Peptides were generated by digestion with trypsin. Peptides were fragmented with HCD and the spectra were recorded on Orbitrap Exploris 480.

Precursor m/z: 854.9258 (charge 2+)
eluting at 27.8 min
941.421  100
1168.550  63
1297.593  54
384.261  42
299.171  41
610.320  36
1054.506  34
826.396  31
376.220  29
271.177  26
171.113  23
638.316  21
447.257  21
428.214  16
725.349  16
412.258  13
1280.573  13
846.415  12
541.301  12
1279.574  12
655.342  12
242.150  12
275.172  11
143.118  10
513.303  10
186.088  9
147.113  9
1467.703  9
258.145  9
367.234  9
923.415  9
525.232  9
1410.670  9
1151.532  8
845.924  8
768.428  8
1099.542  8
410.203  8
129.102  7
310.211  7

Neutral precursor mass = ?
In daltons, 1707.837, from (m/z − 1.00728) × 2.

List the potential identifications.
LGAGLENIDTDYATQK, 0.99

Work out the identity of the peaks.
y1-H2O = 129.10; a2 = 143.12; y1 = 147.11; b2 = 171.11; internal GAG = 186.09; b3 = 242.15; y2-NH3 = 258.15; a4 = 271.18; y2 = 275.17; b4 = 299.17; y3 = 376.22; a5 = 384.26; b5 = 412.26; y4 = 447.26; a6 = 513.30; b6 = 541.30; y5 = 610.32; b7-NH3 = 638.32; b7 = 655.34; y6 = 725.35; b8 = 768.43; y7 = 826.40; precursor-H2O^2 = 845.92; precursor-NH3^2 = 846.42; y8-H2O = 923.42; y8 = 941.42; y9 = 1054.51; y10-NH3 = 1151.53; y10 = 1168.55; y11-H2O = 1279.57; y11-NH3 = 1280.57; y11 = 1297.59; y12 = 1410.67; y13 = 1467.70